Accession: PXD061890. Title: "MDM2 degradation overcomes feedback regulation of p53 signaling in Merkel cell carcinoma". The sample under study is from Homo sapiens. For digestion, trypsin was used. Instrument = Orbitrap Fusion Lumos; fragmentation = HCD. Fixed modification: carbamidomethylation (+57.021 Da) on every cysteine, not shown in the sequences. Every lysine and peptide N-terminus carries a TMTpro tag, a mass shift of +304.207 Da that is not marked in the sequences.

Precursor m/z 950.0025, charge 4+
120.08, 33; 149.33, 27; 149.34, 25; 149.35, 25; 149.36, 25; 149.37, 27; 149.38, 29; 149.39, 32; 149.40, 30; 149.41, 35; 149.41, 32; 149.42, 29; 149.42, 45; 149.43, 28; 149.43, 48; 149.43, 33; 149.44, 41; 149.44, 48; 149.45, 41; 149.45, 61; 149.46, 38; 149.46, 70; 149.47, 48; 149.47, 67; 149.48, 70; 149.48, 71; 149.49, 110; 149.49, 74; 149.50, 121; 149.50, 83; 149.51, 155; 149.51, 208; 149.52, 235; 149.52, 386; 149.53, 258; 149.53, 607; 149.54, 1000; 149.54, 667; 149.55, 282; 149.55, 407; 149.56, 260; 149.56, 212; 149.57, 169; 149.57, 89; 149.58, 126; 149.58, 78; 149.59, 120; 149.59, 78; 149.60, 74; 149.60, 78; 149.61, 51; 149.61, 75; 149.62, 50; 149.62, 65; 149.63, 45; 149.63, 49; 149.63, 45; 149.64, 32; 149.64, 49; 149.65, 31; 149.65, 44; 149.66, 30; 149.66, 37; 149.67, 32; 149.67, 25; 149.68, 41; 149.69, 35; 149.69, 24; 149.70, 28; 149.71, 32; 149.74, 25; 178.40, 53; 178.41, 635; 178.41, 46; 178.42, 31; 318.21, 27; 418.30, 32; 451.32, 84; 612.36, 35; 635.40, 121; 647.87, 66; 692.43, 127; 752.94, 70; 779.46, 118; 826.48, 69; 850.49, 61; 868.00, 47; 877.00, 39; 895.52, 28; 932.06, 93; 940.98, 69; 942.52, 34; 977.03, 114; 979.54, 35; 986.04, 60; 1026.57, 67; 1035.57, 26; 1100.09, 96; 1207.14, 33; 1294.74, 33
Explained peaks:
451.32  y1
635.40  y3
318.21  y3(2+)
692.43  y4
779.46  y5
850.49  y6
979.54  y7
418.30  b1
612.36  b9(2+)
1294.74  b10
647.87  b10(2+)
752.94  b12(2+)
826.48  b13(2+)
877.00  b14(2+)
942.52  b15(2+)
986.04  b16(2+)
1035.57  b17(2+)
1100.09  b18(2+)
1207.14  b20(2+)
868.00  b14-H2O(2+)
977.03  b16-H2O(2+)
1026.57  b17-H2O(2+)
120.08  imm F
What it could be:
* LVSQTGPVHAPIFTMSVEVDGNSFEASGPSK: highly likely, 90%
Precursor error: +4.5 ppm | Bonds covered: 17 of 30 | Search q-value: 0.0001 | Protein match: Interleukin enhancer-binding factor 3 (ILF3, Q12906)